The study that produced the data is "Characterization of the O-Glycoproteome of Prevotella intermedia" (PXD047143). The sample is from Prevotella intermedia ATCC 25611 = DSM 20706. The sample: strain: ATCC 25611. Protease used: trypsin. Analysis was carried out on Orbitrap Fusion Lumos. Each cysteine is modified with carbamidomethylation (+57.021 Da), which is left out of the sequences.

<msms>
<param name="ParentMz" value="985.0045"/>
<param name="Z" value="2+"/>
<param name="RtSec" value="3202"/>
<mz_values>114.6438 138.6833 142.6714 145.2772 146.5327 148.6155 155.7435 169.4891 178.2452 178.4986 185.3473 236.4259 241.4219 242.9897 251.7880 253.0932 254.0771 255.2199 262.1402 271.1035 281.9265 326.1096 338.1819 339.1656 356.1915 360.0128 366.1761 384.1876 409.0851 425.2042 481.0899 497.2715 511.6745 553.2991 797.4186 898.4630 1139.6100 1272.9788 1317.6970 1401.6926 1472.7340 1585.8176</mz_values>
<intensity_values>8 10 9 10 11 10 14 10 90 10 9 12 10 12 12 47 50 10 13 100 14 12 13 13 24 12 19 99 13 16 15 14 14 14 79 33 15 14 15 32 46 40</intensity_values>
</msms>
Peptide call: (ac)-NNILAFDLQTPFKYDK - 75%
Ions assigned: 253.09 [b2-H2O+], 254.08 [b2-NH3+], 262.14 [y2+], 271.10 [b2+], 356.19 [a3+], 366.18 [b3-H2O+], 384.19 [b3+], 425.20 [y3+], 497.27 [b4+], 553.30 [y4+], 797.42 [y6+], 898.46 [y7+], 1139.61 [y9+], 1401.69 [y11+], 1472.73 [y12+], 1585.82 [y13+]